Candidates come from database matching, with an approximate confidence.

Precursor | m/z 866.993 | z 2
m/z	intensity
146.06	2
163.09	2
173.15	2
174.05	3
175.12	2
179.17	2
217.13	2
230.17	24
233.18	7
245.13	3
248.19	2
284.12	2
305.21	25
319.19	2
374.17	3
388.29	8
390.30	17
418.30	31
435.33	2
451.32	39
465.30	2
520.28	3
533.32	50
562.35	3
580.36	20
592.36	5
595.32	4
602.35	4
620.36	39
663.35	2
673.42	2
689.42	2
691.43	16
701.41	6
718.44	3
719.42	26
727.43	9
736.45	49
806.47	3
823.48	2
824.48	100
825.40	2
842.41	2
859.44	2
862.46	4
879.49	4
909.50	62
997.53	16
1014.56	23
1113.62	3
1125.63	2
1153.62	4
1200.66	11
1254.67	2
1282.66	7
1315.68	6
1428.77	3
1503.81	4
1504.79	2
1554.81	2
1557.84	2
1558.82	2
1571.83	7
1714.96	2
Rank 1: (tmtpro)-IDSVW(kyn)PFEK(tmtpro), high
Mods: a TMTpro tag on the N-terminus, oxidation to kynurenine on W5 and a TMTpro tag on K9; Elemental formula: C69[13C]14H127N13[15N]4O22; Monoisotopic mass: 1731.9693 Da; Explained intensity: 76%; Species: Mus musculus; Order not shown by the fragments: none
Identified fragments:
146.06	2	unknown
163.09	2	unknown
173.15	2	unknown
174.05	3	unknown
175.12	2	unknown
179.17	2	unknown
217.13	2	int(PF-CO)
230.17	24	unknown
233.18	7	unknown
245.13	3	int(PF)
248.19	2	unknown
284.12	2	unknown
305.21	25	whole tag
319.19	2	unknown
374.17	3	int(PFE)
388.29	8	unknown
390.30	17	a1
418.30	31	b1
435.33	2	unknown
451.32	39	y1
465.30	2	unknown
520.28	3	unknown
533.32	50	b2
562.35	3	y2-H2O
580.36	20	y2
592.36	5	a3
595.32	4	unknown
602.35	4	b3-H2O
620.36	39	b3
663.35	2	unknown
673.42	2	unknown
689.42	2	unknown
691.43	16	a4
701.41	6	b4-H2O
718.44	3	unknown
719.42	26	b4
727.43	9	y3
736.45	49	unknown
806.47	3	y4-H2O
823.48	2	unknown
824.48	100	y4
825.40	2	unknown
842.41	2	unknown
859.44	2	unknown
862.46	4	unknown
879.49	4	unknown
909.50	62	b5
997.53	16	y5-NH3
1014.56	23	y5
1113.62	3	y6
1125.63	2	a7
1153.62	4	b7
1200.66	11	y7
1254.67	2	a8
1282.66	7	b8
1315.68	6	y8
1428.77	3	unknown
1503.81	4	unknown
1504.79	2	unknown
1554.81	2	unknown
1557.84	2	unknown
1558.82	2	unknown
1571.83	7	unknown
1714.96	2	unknown

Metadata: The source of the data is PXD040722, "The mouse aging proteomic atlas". Source species: Mus musculus. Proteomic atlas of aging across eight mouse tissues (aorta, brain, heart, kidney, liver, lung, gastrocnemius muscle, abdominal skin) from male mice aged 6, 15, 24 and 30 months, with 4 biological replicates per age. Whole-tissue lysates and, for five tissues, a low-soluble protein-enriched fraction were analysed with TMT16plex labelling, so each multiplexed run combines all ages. Tissue pulverised in liquid nitrogen; whole-tissue lysate in Laemmli buffer or low-soluble fraction after SDS/water washes; S-Trap trypsin digestion, TMT16plex labelling, high-pH RP fractionation; nano-LC C18 on Orbitrap Fusion Lumos, positive DDA. Recorded for this sample: strain: C57BL/6J; genotype: wild type; mixed in run: ages 6, 15, 24 and 30 months. Digestion: trypsin. Measured on Orbitrap Fusion Lumos.